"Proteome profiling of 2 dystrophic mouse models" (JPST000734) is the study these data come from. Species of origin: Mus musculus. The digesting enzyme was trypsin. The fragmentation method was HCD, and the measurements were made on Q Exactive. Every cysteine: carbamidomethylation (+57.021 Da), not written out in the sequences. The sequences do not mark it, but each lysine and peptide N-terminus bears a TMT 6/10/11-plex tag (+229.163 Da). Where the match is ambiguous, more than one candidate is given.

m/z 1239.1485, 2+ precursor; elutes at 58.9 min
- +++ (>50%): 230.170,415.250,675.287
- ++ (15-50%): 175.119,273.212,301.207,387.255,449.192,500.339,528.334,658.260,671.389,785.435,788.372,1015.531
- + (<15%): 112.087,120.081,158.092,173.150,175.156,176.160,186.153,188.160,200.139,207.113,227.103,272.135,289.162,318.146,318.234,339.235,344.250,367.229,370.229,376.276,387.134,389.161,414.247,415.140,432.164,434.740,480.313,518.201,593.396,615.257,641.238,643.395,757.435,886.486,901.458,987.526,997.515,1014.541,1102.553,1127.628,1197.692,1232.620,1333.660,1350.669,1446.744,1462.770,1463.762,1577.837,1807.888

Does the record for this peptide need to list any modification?
Yes. The peptide carries the following: methylation on E4.

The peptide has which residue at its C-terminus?
The residue is arginine (R).

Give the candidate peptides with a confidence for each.
ANIE[Methyl]NTESFTLLIIPECNR (confidence 90%)

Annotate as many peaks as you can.
112.087 immonium R-NH3; 120.081 immonium F; 158.092 y1-NH3; 175.119 y1; 227.103 PE internal; 230.170 tag ion; 272.135 y2-NH3; 273.212 a1; 289.162 y2; 301.207 b1; 387.134 PEC internal; 387.255 a2; 415.250 b2; 432.164 y3-NH3; 449.192 y3; 500.339 a3; 528.334 b3; 643.395 a4; 658.260 y5-NH3; 671.389 b4; 675.287 y5; 757.435 a5; 785.435 b5; 788.372 y6; 886.486 b6; 901.458 y7; 987.526 a7; 997.515 b7-H2O; 1014.541 y8; 1015.531 b7; 1102.553 b8; 1127.628 y9; 1350.669 b10; 1446.744 b11-NH3; 1462.770 y12; 1463.762 b11